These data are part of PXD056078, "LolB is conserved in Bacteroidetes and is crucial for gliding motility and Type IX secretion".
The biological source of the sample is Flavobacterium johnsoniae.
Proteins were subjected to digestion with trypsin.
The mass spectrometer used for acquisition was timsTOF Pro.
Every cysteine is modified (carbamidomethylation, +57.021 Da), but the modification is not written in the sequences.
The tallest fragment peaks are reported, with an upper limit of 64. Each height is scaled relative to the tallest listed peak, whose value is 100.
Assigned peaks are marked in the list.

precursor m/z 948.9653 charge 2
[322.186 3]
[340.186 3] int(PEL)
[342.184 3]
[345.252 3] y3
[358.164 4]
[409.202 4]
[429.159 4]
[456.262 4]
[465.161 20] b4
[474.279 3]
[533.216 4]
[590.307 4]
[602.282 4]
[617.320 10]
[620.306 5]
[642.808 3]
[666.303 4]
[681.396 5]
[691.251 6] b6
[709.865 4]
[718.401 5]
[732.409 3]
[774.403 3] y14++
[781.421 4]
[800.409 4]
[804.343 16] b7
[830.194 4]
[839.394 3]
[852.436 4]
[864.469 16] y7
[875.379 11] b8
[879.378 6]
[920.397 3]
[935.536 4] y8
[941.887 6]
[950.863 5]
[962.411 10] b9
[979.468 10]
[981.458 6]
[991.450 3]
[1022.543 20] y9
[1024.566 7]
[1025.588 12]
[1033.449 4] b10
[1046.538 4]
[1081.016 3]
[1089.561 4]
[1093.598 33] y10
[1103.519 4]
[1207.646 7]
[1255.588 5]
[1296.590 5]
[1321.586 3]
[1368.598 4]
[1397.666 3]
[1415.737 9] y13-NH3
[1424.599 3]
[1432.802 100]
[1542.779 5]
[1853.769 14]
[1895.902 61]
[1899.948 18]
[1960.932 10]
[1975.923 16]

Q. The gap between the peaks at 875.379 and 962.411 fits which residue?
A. The gap equals 87.032 and corresponds to serine (S), which has a residue mass of 87.032.

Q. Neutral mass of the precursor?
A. 1895.916 Da [(m/z − 1.00728) × 2].

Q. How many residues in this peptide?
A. The peptide has 17 residues.

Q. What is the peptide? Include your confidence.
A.
1) SDFDPELASAYNLEVVK 0.99

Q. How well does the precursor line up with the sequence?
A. +0.4 ppm, based on a calculated m/z of 948.9649.

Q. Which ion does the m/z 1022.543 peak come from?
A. m/z 1022.543 = y9; the last 9 residues (SAYNLEVVK), charge 1+.

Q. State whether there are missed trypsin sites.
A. No site was missed.